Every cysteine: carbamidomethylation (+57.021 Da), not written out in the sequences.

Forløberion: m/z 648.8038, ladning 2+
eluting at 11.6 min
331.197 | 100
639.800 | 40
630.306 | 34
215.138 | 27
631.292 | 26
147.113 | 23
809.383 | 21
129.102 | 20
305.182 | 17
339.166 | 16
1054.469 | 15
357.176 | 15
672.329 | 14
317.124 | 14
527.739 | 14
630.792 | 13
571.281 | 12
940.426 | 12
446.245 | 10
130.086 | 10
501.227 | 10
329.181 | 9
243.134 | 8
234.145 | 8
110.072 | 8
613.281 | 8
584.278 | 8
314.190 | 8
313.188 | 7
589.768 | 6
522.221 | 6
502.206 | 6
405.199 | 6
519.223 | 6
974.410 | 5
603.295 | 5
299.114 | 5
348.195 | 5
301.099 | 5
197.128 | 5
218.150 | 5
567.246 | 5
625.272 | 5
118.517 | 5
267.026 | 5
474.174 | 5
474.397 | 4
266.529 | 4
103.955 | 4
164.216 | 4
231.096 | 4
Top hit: EINMHTHESAK
Assignment confidence: 99%
Other contenders: none close
Mods: none | Molecular formula: C53H85N17O19S | Precursor mass error: +0.2 ppm | Intensity explained: 50% | Cleavages seen: 9 of 10 | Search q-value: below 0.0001 | Organism: Marchantia polymorpha | Measured neutral mass: 1295.593 Da | Order not shown by the fragments: H7-E8
Identified fragments:
mz,ion
110.072,imm(H)
129.102,y1-H2O
130.086,y1-NH3
147.113,y1
215.138,a2
218.150,y2
243.134,b2
305.182,y3
329.181,a3
339.166,b3-H2O
357.176,b3
405.199,y7^2
519.223,y9-NH3^2
527.739,y9^2
571.281,y5
584.278,y10^2
625.272,b5
639.800,parent-H2O^2
672.329,y6
809.383,y7
940.426,y8
974.410,b8-H2O
1054.469,y9

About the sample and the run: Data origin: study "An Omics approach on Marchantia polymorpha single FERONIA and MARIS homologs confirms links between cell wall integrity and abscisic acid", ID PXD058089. The sample was sourced from Marchantia polymorpha. Digestion of the proteins employed trypsin. Instrument used: Q Exactive Plus. Fragmentation used: HCD.